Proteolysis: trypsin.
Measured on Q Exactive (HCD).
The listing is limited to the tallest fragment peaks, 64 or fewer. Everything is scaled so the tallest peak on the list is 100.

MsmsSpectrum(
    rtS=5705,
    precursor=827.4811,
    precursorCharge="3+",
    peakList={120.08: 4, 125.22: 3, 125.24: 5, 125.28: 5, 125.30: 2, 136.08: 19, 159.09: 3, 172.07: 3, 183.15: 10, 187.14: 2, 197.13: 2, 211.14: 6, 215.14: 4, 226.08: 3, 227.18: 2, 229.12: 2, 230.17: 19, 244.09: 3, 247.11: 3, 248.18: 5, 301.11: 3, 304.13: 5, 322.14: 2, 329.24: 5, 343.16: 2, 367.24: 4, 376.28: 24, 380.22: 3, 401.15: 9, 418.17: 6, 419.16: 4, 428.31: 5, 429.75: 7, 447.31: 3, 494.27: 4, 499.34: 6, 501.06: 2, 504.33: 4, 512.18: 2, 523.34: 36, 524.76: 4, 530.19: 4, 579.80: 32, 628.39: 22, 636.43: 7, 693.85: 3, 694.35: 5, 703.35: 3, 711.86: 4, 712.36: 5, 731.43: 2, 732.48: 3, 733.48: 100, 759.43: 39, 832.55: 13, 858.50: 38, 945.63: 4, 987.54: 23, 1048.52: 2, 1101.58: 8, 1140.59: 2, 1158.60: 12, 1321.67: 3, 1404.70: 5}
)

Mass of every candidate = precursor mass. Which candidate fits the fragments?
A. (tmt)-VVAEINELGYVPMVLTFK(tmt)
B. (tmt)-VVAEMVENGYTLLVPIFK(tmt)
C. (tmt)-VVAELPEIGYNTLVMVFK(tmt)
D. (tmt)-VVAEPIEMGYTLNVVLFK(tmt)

(B)

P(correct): 99%
Identified fragments: 376.28 = y1, 523.34 = y2, 636.43 = y3, 733.48 = y4, 367.24 = y4(2+), 832.55 = y5, 945.63 = y6, 329.24 = b1, 428.31 = b2, 499.34 = b3, 628.39 = b4, 759.43 = b5, 858.50 = b6, 987.54 = b7, 1101.58 = b8, 1158.60 = b9, 1321.67 = b10, 1140.59 = b9-H2O, 1404.70 = b11-H2O, 731.43 = a5, 172.07 = int. NG, 183.15 = int. PI-CO, 187.14 = int. TL-CO, 197.13 = int. VP, 211.14 = int. PI, 215.14 = int. TL, 226.08 = int. EN-H2O, 227.18 = int. LL, 229.12 = int. VE, 244.09 = int. EN, 301.11 = int. ENG, 304.13 = int. GYT-H2O, 322.14 = int. GYT, 343.16 = int. VEN, 120.08 = imm. F, 136.08 = imm. Y, 230.17 = intact tag